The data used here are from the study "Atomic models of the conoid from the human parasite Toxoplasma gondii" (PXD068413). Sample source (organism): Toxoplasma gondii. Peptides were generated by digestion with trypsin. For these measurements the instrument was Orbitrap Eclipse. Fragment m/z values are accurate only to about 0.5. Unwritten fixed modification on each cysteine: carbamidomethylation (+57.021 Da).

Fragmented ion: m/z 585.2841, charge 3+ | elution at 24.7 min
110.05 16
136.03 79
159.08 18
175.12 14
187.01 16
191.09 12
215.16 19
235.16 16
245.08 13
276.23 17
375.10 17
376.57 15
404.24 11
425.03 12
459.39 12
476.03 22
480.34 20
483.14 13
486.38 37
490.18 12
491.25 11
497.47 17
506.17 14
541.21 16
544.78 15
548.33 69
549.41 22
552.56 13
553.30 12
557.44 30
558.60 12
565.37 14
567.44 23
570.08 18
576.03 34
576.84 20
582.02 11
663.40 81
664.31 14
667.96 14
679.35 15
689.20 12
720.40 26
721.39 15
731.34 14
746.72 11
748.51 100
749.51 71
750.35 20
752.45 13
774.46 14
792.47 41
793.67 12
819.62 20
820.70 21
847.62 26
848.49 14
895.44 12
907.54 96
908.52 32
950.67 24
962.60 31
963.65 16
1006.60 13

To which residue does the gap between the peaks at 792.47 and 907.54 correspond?
The gap is 115.07, which matches aspartate (D), residue mass 115.03.

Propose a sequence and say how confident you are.
RETVVYVDEDGSQTR
Est. probability: 99%

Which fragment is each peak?
136.03 immonium Y, 175.12 y1+, 276.23 y2+, 404.24 y3+, 486.38 b4+, 548.33 y5+, 549.41 y5+ isotope, 557.44 a5+, 567.44 b5-H2O+, 663.40 y6+, 664.31 y6+ isotope, 748.51 b6+, 792.47 y7+, 847.62 b7+, 848.49 b7+ isotope, 907.54 y8+, 908.52 y8+ isotope, 962.60 b8+, 963.65 b8+ isotope, 1006.60 y9+

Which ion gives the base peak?
m/z 748.51 is assigned as b6+, that is, the first 6 residues (RETVVY), charge 1+.

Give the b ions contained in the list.
b4, b6, b7 and b8.

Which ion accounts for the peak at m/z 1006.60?
mz=1006.60; ion=y9+; description=the last 9 residues (VDEDGSQTR), charge 1+